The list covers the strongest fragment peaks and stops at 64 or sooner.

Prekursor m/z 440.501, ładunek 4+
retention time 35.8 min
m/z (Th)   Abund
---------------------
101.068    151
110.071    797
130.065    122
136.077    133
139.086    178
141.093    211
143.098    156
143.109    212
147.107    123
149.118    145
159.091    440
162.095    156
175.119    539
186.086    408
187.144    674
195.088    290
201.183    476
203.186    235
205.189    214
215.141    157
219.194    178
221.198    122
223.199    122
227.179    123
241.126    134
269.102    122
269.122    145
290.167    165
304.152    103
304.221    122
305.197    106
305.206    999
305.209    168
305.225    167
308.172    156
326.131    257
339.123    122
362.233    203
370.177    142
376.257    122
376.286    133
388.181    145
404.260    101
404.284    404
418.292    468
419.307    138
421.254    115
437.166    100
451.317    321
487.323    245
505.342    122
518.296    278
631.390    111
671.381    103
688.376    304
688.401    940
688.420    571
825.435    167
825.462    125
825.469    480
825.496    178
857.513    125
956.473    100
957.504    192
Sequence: (itraq8)-VTLGQMHGLLTER (99%)
Mods: an iTRAQ 8-plex tag on the N-terminus | Elemental formula: C69[13C]7H131N22[15N]O22S | Calculated mass: 1757.9765 Da | From protein: [Pyruvate dehydrogenase [acetyl-transferring]]-phosphatase 1, mitochondrial (PDP1, A0ABI7ZAV3) | Location: 454-466 | Species: Felis catus
Explained peaks: y1 175.119 | y4 518.296 | y6 688.401 | y7 825.462 | b1 404.284 | y3-NH3 388.181 | y6-NH3 671.381 | b2-H2O 487.323 | a1 376.286 | int HGL 308.172 | int MHG 326.131 | imm. H 110.071

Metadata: Organism of origin: Felis catus. Recorded for this sample: time: 7 days post-infection. The digest was prepared with trypsin. The instrument used was TripleTOF 5600.